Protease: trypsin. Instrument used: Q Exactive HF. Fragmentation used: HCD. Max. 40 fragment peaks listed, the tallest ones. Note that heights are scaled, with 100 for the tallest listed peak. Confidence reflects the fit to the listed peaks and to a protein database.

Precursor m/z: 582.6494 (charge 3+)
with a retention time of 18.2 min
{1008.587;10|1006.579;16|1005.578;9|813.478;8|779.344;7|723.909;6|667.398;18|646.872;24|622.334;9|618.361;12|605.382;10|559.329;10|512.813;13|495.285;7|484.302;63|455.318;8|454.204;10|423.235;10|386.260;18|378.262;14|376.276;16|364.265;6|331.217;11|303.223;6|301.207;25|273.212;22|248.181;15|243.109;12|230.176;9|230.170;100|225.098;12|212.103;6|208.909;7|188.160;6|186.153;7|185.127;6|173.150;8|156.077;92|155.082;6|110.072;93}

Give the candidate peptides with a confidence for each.
1) (+229.16)-APK(+229.16)PDGPGGGPGGSH (prob. 99%)

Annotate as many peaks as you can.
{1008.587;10 unassigned|1006.579;16 unassigned|1005.578;9 unassigned|813.478;8 unassigned|779.344;7 y10|723.909;6 b12^2|667.398;18 internal PK(+229.16)PD|646.872;24 b10^2|622.334;9 unassigned|618.361;12 b9^2|605.382;10 unassigned|559.329;10 unassigned|512.813;13 b6^2|495.285;7 unassigned|484.302;63 b5^2|455.318;8 internal PK(+229.16)|454.204;10 y5|423.235;10 unassigned|386.260;18 unassigned|378.262;14 b3^2|376.276;16 unassigned|364.265;6 unassigned|331.217;11 unassigned|303.223;6 unassigned|301.207;25 b1|273.212;22 a1|248.181;15 unassigned|243.109;12 y2|230.176;9 unassigned|230.170;100 cleaved tag|225.098;12 y2-H2O|212.103;6 internal GPG|208.909;7 unassigned|188.160;6 unassigned|186.153;7 unassigned|185.127;6 unassigned|173.150;8 unassigned|156.077;92 y1|155.082;6 internal GP|110.072;93 imm H}